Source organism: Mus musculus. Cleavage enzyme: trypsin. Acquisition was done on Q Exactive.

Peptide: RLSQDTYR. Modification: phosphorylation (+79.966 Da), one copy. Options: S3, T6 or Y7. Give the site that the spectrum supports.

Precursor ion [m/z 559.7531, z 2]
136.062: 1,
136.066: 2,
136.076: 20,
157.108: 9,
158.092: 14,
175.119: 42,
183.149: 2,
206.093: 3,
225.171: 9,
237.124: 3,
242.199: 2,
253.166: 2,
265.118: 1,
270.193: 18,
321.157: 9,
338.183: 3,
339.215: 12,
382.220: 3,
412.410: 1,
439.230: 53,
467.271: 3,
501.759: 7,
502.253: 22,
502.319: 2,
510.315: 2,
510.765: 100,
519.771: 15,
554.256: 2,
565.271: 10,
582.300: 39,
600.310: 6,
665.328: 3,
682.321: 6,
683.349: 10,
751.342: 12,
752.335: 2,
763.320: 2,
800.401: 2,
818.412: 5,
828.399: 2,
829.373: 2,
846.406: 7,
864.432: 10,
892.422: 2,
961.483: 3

S3 accounts for y3+ at 439.230, y4+ at 554.256 and y5+ at 682.321, which T6 cannot do. The site that agrees with y2+ at 338.183, y3+ at 439.230 and y5+ at 682.321 is S3 and not Y7. With the modification at S3, the peptide reads RLS[Phospho]QDTYR.

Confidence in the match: 99%
Identified fragments: 136.076 immonium Y, 157.108 y1-H2O+, 158.092 y1-NH3+, 175.119 y1+, 237.124 internal-TY-CO, 242.199 a2+, 253.166 b2-NH3+, 265.118 internal-TY, 270.193 b2+, 321.157 y2-NH3+, 338.183 y2+, 339.215 b3-H3PO4+, 439.230 y3+, 467.271 b4-H3PO4+, 510.765 parent-H3PO4++, 554.256 y4+, 582.300 b5-H3PO4+, 682.321 y5+, 683.349 b6-H3PO4+, 751.342 y6-H3PO4+, 763.320 b6-H2O+, 846.406 b7-H3PO4+